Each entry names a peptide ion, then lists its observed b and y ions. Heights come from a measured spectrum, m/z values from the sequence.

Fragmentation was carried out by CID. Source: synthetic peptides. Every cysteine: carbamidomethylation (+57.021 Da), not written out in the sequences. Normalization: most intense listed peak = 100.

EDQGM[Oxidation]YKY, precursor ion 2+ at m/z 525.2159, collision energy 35
Mz=182.081; RelativeIntensity=87; ann=y1 | Mz=245.077; RelativeIntensity=5; ann=b2 | Mz=310.176; RelativeIntensity=90; ann=y2 | Mz=310.641; RelativeIntensity=10; ann=y4^2+ | Mz=373.135; RelativeIntensity=3; ann=b3 |
Mz=403.181; RelativeIntensity=29; ann=y6^2+ | Mz=434.679; RelativeIntensity=19; ann=b7^2+ | Mz=460.695; RelativeIntensity=3; ann=y7^2+ | Mz=473.239; RelativeIntensity=100; ann=y3 | Mz=577.192; RelativeIntensity=6; ann=b5 |
Mz=620.275; RelativeIntensity=16; ann=y4 | Mz=677.296; RelativeIntensity=69; ann=y5 | Mz=740.256; RelativeIntensity=11; ann=b6 | Mz=805.355; RelativeIntensity=13; ann=y6 | Mz=868.351; RelativeIntensity=31; ann=b7

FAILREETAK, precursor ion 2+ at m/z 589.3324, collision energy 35
Mz=218.150; RelativeIntensity=11; ann=y2 | Mz=219.113; RelativeIntensity=21; ann=b2 | Mz=301.195; RelativeIntensity=2; ann=b5^2+ | Mz=319.198; RelativeIntensity=26; ann=y3 | Mz=332.197; RelativeIntensity=9; ann=b3 |
Mz=367.196; RelativeIntensity=1; ann=y6^2+ | Mz=423.738; RelativeIntensity=8; ann=y7^2+ | Mz=430.237; RelativeIntensity=11; ann=b7^2+ | Mz=445.281; RelativeIntensity=2; ann=b4 | Mz=448.240; RelativeIntensity=18; ann=y4 |
Mz=480.761; RelativeIntensity=46; ann=b8^2+ | Mz=515.798; RelativeIntensity=30; ann=y9^2+ | Mz=516.280; RelativeIntensity=2; ann=b9^2+ | Mz=577.283; RelativeIntensity=11; ann=y5 | Mz=601.382; RelativeIntensity=11; ann=b5 |
Mz=730.425; RelativeIntensity=32; ann=b6 | Mz=733.384; RelativeIntensity=21; ann=y6 | Mz=846.468; RelativeIntensity=37; ann=y7 | Mz=859.467; RelativeIntensity=68; ann=b7 | Mz=959.552; RelativeIntensity=29; ann=y8 |
Mz=960.515; RelativeIntensity=35; ann=b8 | Mz=1030.589; RelativeIntensity=9; ann=y9 | Mz=1031.552; RelativeIntensity=100; ann=b9

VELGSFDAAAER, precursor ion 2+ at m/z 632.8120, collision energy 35
Mz=229.118; RelativeIntensity=22; ann=b2 | Mz=304.162; RelativeIntensity=4; ann=y2 | Mz=342.202; RelativeIntensity=12; ann=b3 | Mz=375.199; RelativeIntensity=15; ann=y3 | Mz=399.224; RelativeIntensity=4; ann=b4 |
Mz=433.704; RelativeIntensity=3; ann=y8^2+ | Mz=446.236; RelativeIntensity=31; ann=y4 | Mz=462.215; RelativeIntensity=4; ann=y9^2+ | Mz=486.256; RelativeIntensity=13; ann=b5 | Mz=517.273; RelativeIntensity=24; ann=y5 |
Mz=518.757; RelativeIntensity=100; ann=y10^2+ | Mz=583.278; RelativeIntensity=10; ann=y11^2+ | Mz=748.351; RelativeIntensity=7; ann=b7 | Mz=779.368; RelativeIntensity=28; ann=y7 | Mz=819.388; RelativeIntensity=51; ann=b8 |
Mz=866.400; RelativeIntensity=24; ann=y8 | Mz=890.425; RelativeIntensity=8; ann=b9 | Mz=923.422; RelativeIntensity=48; ann=y9 | Mz=961.463; RelativeIntensity=4; ann=b10 | Mz=1036.506; RelativeIntensity=56; ann=y10 |
Mz=1090.505; RelativeIntensity=2; ann=b11 | Mz=1165.548; RelativeIntensity=2; ann=y11

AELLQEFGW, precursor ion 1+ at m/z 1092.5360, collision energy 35
Mz=314.171; RelativeIntensity=3; ann=b3 | Mz=409.187; RelativeIntensity=3; ann=y3 | Mz=427.255; RelativeIntensity=5; ann=b4 | Mz=538.230; RelativeIntensity=9; ann=y4 | Mz=555.314; RelativeIntensity=10; ann=b5 |
Mz=666.288; RelativeIntensity=28; ann=y5 | Mz=684.356; RelativeIntensity=40; ann=b6 | Mz=779.372; RelativeIntensity=14; ann=y6 | Mz=831.425; RelativeIntensity=100; ann=b7 | Mz=888.446; RelativeIntensity=93; ann=b8 |
Mz=892.456; RelativeIntensity=13; ann=y7

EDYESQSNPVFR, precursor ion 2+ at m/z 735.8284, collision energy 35
Mz=245.077; RelativeIntensity=2; ann=b2 | Mz=322.187; RelativeIntensity=23; ann=y2 | Mz=408.140; RelativeIntensity=5; ann=b3 | Mz=421.256; RelativeIntensity=3; ann=y3 | Mz=467.741; RelativeIntensity=3; ann=y8^2+ |
Mz=518.309; RelativeIntensity=100; ann=y4 | Mz=532.262; RelativeIntensity=3; ann=y9^2+ | Mz=537.183; RelativeIntensity=12; ann=b4 | Mz=613.794; RelativeIntensity=23; ann=y10^2+ | Mz=624.215; RelativeIntensity=7; ann=b5 |
Mz=632.352; RelativeIntensity=37; ann=y5 | Mz=671.307; RelativeIntensity=6; ann=y11^2+ | Mz=719.383; RelativeIntensity=70; ann=y6 | Mz=752.273; RelativeIntensity=10; ann=b6 | Mz=839.305; RelativeIntensity=11; ann=b7 |
Mz=847.442; RelativeIntensity=21; ann=y7 | Mz=934.474; RelativeIntensity=54; ann=y8 | Mz=953.348; RelativeIntensity=21; ann=b8 | Mz=1050.401; RelativeIntensity=1; ann=b9 | Mz=1063.517; RelativeIntensity=14; ann=y9 |
Mz=1149.469; RelativeIntensity=12; ann=b10 | Mz=1226.580; RelativeIntensity=3; ann=y10 | Mz=1296.538; RelativeIntensity=7; ann=b11

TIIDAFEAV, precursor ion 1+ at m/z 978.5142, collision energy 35
Mz=443.250; RelativeIntensity=1; ann=b4 | Mz=465.234; RelativeIntensity=2; ann=y4 | Mz=514.287; RelativeIntensity=5; ann=b5 | Mz=536.271; RelativeIntensity=2; ann=y5 | Mz=651.298; RelativeIntensity=6; ann=y6 |
Mz=661.356; RelativeIntensity=22; ann=b6 | Mz=764.383; RelativeIntensity=9; ann=y7 | Mz=790.398; RelativeIntensity=52; ann=b7 | Mz=861.435; RelativeIntensity=100; ann=b8

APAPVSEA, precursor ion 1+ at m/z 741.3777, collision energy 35
Mz=306.130; RelativeIntensity=7; ann=y3 | Mz=337.187; RelativeIntensity=3; ann=b4 | Mz=436.255; RelativeIntensity=17; ann=b5 | Mz=502.251; RelativeIntensity=100; ann=y5 | Mz=523.287; RelativeIntensity=6; ann=b6 |
Mz=573.288; RelativeIntensity=17; ann=y6 | Mz=652.330; RelativeIntensity=32; ann=b7 | Mz=670.341; RelativeIntensity=7; ann=y7

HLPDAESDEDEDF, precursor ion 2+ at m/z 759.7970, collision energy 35
Mz=251.150; RelativeIntensity=5; ann=b2 | Mz=281.113; RelativeIntensity=28; ann=y2 | Mz=332.158; RelativeIntensity=2; ann=b6^2+ | Mz=410.156; RelativeIntensity=4; ann=y3 | Mz=463.230; RelativeIntensity=10; ann=b4 |
Mz=497.709; RelativeIntensity=2; ann=b9^2+ | Mz=525.183; RelativeIntensity=16; ann=y4 | Mz=534.267; RelativeIntensity=20; ann=b5 | Mz=555.223; RelativeIntensity=6; ann=b10^2+ | Mz=619.744; RelativeIntensity=22; ann=b11^2+ |
Mz=654.225; RelativeIntensity=19; ann=y5 | Mz=663.310; RelativeIntensity=100; ann=b6 | Mz=677.258; RelativeIntensity=93; ann=b12^2+ | Mz=750.342; RelativeIntensity=45; ann=b7 | Mz=769.252; RelativeIntensity=4; ann=y6 |
Mz=856.284; RelativeIntensity=44; ann=y7 | Mz=865.369; RelativeIntensity=31; ann=b8 | Mz=985.327; RelativeIntensity=16; ann=y8 | Mz=994.411; RelativeIntensity=70; ann=b9 | Mz=1056.364; RelativeIntensity=10; ann=y9 |
Mz=1109.438; RelativeIntensity=33; ann=b10 | Mz=1171.391; RelativeIntensity=2; ann=y10 | Mz=1238.481; RelativeIntensity=81; ann=b11 | Mz=1268.444; RelativeIntensity=5; ann=y11 | Mz=1353.508; RelativeIntensity=44; ann=b12